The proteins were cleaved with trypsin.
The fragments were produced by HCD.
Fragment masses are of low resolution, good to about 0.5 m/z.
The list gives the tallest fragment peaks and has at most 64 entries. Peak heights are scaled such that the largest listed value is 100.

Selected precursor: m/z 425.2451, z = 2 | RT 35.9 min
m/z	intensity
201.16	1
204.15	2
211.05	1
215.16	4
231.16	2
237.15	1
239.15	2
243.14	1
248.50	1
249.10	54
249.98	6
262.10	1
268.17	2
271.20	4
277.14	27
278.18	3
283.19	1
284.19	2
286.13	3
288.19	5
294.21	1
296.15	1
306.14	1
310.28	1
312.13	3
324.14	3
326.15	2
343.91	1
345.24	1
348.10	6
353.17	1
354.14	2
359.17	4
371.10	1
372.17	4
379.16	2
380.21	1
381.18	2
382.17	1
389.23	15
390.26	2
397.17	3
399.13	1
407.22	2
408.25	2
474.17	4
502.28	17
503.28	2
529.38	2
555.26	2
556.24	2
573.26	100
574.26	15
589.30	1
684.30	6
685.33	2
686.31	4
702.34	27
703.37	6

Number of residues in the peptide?
7 residues.

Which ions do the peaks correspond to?
- a2, 249.10
- y2-NH3, 271.20
- b2, 277.14
- y2, 288.19
- b3, 348.10
- y3-NH3, 372.17
- y3, 389.23
- y3 M+1, 390.26
- y4, 502.28
- y4 M+1, 503.28
- y5-H2O, 555.26
- y5-NH3, 556.24
- y5, 573.26
- y5 M+1, 574.26
- y6-H2O, 684.30
- y6, 702.34
- y6 M+1, 703.37

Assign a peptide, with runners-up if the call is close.
FEALTIR, probability 99%

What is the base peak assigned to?
For m/z 573.26, the assignment is y5: the last 5 residues (ALTIR), charge 1+.